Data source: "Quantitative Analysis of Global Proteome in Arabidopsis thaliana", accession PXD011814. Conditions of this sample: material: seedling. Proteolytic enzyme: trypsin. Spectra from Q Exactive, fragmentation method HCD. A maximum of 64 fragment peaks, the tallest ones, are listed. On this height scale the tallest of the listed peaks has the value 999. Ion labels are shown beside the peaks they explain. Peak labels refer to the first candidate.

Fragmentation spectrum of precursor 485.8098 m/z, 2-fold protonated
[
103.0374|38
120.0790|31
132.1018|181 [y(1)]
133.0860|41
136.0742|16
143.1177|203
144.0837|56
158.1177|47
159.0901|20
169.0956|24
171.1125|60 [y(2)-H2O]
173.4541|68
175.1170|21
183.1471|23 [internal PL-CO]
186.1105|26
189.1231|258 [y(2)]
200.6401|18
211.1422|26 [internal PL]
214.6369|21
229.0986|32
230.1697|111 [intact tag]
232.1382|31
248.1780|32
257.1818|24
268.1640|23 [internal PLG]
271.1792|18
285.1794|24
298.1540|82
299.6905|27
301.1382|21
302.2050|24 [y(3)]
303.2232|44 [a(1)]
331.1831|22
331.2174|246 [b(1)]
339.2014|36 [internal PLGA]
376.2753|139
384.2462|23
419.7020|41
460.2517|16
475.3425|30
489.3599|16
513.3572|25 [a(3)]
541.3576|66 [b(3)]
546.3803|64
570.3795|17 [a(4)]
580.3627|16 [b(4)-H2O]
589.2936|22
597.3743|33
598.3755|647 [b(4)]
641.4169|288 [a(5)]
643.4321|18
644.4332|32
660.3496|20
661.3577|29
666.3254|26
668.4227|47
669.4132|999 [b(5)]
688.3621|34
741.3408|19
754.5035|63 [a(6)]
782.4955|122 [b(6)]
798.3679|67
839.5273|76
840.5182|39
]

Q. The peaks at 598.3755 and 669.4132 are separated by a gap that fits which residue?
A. gap=71.0377; residue=alanine (A); residue mass=71.0371

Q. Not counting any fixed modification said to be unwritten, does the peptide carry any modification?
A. The answer is yes: a TMT 6/10/11-plex tag on the N-terminus.

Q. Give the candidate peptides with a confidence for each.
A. [TMT6plex]-TPLGALGL - 99%

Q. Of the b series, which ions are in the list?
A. b1, b3, b4, b5 and b6.

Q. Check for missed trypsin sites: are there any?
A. The peptide contains none.

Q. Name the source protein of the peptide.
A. Chlorophyll a-b binding protein, chloroplastic (AN1_LOCUS1714, A0A654EA44), residues 251 to 258; number of other genes with the same peptide: 3.

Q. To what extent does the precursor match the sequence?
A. With a calculated m/z of 485.8104, the error comes to -1.2 ppm.